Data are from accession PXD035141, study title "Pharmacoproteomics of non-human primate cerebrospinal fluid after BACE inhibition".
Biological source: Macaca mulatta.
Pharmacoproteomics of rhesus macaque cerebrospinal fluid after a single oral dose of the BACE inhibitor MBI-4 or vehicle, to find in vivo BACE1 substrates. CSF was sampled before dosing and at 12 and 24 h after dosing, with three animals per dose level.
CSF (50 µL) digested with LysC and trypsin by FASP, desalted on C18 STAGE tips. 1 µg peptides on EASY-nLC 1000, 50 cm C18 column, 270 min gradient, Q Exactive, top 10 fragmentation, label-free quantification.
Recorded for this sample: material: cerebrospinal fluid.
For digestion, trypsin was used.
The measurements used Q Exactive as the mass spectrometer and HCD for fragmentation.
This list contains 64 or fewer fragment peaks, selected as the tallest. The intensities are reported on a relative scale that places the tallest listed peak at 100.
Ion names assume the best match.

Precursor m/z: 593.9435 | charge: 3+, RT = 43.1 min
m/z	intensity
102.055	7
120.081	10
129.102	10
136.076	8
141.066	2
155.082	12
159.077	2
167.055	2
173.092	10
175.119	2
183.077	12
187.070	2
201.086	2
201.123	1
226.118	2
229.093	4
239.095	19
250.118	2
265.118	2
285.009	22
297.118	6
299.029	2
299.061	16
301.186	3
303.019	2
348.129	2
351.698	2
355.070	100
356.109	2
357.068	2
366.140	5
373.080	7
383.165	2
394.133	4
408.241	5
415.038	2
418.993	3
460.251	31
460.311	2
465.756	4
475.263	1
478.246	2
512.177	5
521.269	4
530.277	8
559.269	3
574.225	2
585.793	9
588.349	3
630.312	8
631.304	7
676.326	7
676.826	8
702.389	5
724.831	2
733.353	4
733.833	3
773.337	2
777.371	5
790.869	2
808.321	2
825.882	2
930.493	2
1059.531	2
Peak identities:
y1 +R: 175.119
y4 +PTS: 460.251
y5 +K: 588.349
y6 +N: 702.389
y6++: 351.698
y7++ +L: 408.241
y8 +D: 930.493
y8++: 465.756
y9 +E: 1059.531
y9++: 530.277
y11++ +YE: 676.326
y12++ +N: 733.353
y14++ +AN: 825.882
b2 +EA: 201.086
y9-H2O++: 521.269
y10-H2O++: 585.793
y12-NH3++: 724.831
b2-H2O: 183.077
b3-H2O: 297.118
b5-H2O: 574.225
a1: 102.055
a2: 173.092
imm(Y): 136.076
y11++ iso1: 676.826
Peptide matches:
* EANNYEEDLNKPTSR (0.99)
Calculated monoisotopic mass: 1778.8071 Da; Precursor error: +0.9 ppm; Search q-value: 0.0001; Observed mass: 1778.809 Da; Order not shown by the fragments: Y5-E6, P12-S14